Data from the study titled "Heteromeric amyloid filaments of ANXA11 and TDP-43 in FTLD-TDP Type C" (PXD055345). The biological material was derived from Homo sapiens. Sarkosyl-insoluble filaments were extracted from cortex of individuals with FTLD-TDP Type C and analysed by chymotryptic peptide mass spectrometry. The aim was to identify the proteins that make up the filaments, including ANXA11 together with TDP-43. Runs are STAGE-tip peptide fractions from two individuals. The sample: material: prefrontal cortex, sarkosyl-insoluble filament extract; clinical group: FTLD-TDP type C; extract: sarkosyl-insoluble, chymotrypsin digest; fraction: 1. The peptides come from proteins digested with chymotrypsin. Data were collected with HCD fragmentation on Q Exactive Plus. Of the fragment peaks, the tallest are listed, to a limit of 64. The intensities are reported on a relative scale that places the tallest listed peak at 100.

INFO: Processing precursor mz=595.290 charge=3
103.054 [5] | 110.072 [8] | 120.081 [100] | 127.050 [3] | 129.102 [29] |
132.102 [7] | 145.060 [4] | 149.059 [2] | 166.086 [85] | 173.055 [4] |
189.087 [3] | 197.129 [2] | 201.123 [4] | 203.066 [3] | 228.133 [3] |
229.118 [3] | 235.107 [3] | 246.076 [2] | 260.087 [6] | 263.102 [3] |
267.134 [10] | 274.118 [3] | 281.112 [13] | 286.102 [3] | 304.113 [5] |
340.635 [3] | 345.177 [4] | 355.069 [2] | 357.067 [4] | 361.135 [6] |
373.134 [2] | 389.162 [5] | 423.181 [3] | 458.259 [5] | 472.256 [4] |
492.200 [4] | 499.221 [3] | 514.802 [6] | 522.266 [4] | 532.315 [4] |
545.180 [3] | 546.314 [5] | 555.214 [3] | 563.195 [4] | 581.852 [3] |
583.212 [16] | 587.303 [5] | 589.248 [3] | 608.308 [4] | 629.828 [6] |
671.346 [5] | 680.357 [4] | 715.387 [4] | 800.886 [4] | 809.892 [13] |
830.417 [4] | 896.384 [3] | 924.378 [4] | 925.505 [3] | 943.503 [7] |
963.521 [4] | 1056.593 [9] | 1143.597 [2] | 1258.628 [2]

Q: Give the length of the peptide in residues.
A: 16 residues long.

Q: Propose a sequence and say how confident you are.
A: KTDLEKDIISDTSGDF [99%]

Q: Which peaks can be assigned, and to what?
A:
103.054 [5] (unassigned) | 110.072 [8] (unassigned) | 120.081 [100] (immonium F) | 127.050 [3] (internal SG-H2O) | 129.102 [29] (unassigned) |
132.102 [7] (unassigned) | 145.060 [4] (internal SG) | 149.059 [2] (unassigned) | 166.086 [85] (y1+) | 173.055 [4] (internal GD) |
189.087 [3] (internal TS) | 197.129 [2] (unassigned) | 201.123 [4] (internal IS) | 203.066 [3] (internal SD) | 228.133 [3] (unassigned) |
229.118 [3] (internal DL) | 235.107 [3] (unassigned) | 246.076 [2] (unassigned) | 260.087 [6] (internal SGD) | 263.102 [3] (y2-H2O+) |
267.134 [10] (unassigned) | 274.118 [3] (unassigned) | 281.112 [13] (y2+) | 286.102 [3] (internal SDT-H2O) | 304.113 [5] (internal SDT) |
340.635 [3] (unassigned) | 345.177 [4] (b3+) | 355.069 [2] (unassigned) | 357.067 [4] (unassigned) | 361.135 [6] (internal DTSG) |
373.134 [2] (unassigned) | 389.162 [5] (unassigned) | 423.181 [3] (unassigned) | 458.259 [5] (b4+) | 472.256 [4] (b8++) |
492.200 [4] (unassigned) | 499.221 [3] (unassigned) | 514.802 [6] (unassigned) | 522.266 [4] (unassigned) | 532.315 [4] (unassigned) |
545.180 [3] (unassigned) | 546.314 [5] (unassigned) | 555.214 [3] (unassigned) | 563.195 [4] (unassigned) | 581.852 [3] (unassigned) |
583.212 [16] (unassigned) | 587.303 [5] (b5+) | 589.248 [3] (unassigned) | 608.308 [4] (unassigned) | 629.828 [6] (b11++) |
671.346 [5] (b12-H2O++) | 680.357 [4] (b12++) | 715.387 [4] (b6+) | 800.886 [4] (b15-H2O++) | 809.892 [13] (b15++) |
830.417 [4] (b7+) | 896.384 [3] (unassigned) | 924.378 [4] (unassigned) | 925.505 [3] (b8-H2O+) | 943.503 [7] (b8+) |
963.521 [4] (unassigned) | 1056.593 [9] (b9+) | 1143.597 [2] (unassigned) | 1258.628 [2] (unassigned)